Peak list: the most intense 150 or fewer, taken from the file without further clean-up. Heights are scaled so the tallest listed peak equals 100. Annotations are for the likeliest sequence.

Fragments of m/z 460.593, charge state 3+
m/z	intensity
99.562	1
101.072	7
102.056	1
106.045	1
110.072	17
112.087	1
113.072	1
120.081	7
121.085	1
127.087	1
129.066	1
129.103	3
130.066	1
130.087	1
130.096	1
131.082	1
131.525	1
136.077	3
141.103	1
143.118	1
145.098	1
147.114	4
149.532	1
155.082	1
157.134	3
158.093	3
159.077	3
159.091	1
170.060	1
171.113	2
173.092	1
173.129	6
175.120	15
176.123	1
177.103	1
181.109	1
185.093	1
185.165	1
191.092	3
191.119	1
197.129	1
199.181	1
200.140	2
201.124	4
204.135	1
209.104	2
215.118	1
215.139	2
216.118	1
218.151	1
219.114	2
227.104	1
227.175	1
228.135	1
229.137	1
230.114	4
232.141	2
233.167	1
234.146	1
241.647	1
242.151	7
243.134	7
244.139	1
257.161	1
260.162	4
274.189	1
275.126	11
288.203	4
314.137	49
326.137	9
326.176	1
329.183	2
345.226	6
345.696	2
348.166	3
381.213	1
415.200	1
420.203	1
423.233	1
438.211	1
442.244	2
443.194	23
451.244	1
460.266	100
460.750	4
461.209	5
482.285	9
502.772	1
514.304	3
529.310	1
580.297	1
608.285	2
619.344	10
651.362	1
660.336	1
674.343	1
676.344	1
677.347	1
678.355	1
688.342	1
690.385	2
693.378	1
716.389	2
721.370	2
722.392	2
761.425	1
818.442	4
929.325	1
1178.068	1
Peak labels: nothing assigned
Sequences that fit: no reliable match

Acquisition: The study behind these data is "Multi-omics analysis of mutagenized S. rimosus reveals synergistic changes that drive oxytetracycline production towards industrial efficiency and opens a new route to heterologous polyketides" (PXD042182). The biological source of the sample is Streptomyces rimosus subsp. rimosus. Multi-omics comparison of wild-type Streptomyces rimosus with a classical-mutagenesis oxytetracycline hyperproducer, and a derivative in which the oxytetracycline cluster was deleted, grown in mannitol minimal medium. Label-free proteomes were taken during the oxytetracycline production phase (24 h) in biological triplicates. The runs here are MaxQuant peak-list partitions that each contain spectra from all samples. Experimental condition: material: cells. The protease here was trypsin. Measurements were performed with Q Exactive HF as the instrument. These are deconvoluted peaks, so an ion of higher charge, the precursor included, can appear at its 1+ m/z.